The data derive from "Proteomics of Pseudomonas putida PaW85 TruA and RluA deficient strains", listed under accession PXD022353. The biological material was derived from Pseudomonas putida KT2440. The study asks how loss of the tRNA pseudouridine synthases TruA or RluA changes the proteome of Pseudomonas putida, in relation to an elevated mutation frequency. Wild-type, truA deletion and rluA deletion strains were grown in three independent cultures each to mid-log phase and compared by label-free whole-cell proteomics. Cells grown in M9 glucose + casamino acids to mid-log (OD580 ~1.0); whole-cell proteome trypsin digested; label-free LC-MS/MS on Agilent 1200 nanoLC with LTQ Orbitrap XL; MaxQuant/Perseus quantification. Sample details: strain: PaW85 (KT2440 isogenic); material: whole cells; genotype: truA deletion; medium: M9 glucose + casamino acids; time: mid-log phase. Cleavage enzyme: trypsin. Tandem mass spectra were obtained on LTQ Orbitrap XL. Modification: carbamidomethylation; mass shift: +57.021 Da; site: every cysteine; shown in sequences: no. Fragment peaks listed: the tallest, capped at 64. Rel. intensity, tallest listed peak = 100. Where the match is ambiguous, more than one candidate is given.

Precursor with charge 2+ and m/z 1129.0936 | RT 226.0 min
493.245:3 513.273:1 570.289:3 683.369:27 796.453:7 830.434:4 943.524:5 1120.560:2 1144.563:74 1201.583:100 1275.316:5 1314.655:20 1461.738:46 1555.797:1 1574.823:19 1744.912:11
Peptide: AIEQAGLIFLGPPASAIDAMGSK
Assignment confidence: 90%
PTMs: none | Calculated monoisotopic mass: 2256.1824 Da | Matched intensity: 96% | Cleavages seen: 8 of 22 | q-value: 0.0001 | Precursor neutral mass: 2256.173 Da
Ions assigned:
| m/z | ion |
|---|---|
| 493.245 | y5 |
| 1144.563 | y12 |
| 1201.583 | y13 |
| 1314.655 | y14 |
| 1461.738 | y15 |
| 1574.823 | y16 |
| 1744.912 | y18 |
| 513.273 | b5 |
| 570.289 | b6 |
| 683.369 | b7 |
| 796.453 | b8 |
| 943.524 | b9 |